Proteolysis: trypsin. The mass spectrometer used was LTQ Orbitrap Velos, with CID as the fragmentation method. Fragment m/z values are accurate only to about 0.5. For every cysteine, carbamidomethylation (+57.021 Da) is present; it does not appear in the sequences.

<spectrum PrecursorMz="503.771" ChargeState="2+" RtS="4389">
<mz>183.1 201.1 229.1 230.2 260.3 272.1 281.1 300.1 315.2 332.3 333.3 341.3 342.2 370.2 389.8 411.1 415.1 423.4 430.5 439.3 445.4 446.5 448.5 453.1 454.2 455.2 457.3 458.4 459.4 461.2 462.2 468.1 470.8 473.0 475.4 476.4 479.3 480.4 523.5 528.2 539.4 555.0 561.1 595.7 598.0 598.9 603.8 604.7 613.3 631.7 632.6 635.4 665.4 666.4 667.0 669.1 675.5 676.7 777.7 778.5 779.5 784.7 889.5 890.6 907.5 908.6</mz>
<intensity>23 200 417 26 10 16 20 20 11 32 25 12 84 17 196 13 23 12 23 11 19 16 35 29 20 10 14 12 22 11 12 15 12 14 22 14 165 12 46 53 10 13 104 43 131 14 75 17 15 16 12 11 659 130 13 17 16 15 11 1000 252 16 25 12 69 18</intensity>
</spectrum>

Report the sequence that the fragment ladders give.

Precursor: m/z 503.771; charge: 2+; neutral mass: 1005.527 Da.

y ions, from the C-terminus, starting at water plus a proton (19.018):
y? 332.3: +313.3 = a gap (residues unknown)
y? 479.3: +147.0 = F
y? 665.4: +186.1 = W
y? 778.5: +113.1 = L/I
y? 907.5: +129.0 = E
Last y -> MH+ (whole peptide): 99.0 = V

Reading from the N-terminal end, the b series starts at a proton (1.007):
b2 229.1: +228.1 = a mass that would fit D + L/I, or E + V, or M + P, or N + N
b3 342.2: +113.1 = L/I
b4 528.2: +186.0 = W

These singly charged ions give only part of the sequence: VELWF<313.3>. Read L as L or I.

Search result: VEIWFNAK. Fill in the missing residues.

313.3 Da is NAK, whose residues add up to 313.175.
Total: 1005.528 Da calculated, 1005.527 Da from the precursor.

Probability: 99%
Fragment matches:
- 201.1: a2 or y2-NH3
- 229.1: b2
- 332.3: y3
- 342.2: b3
- 389.8: y6++
- 479.3: y4
- 480.4: y4 13C
- 528.2: b4
- 665.4: y5
- 666.4: y5 13C
- 778.5: y6
- 779.5: y6 13C
- 889.5: y7-H2O
- 890.6: y7-H2O 13C
- 907.5: y7
- 908.6: y7 13C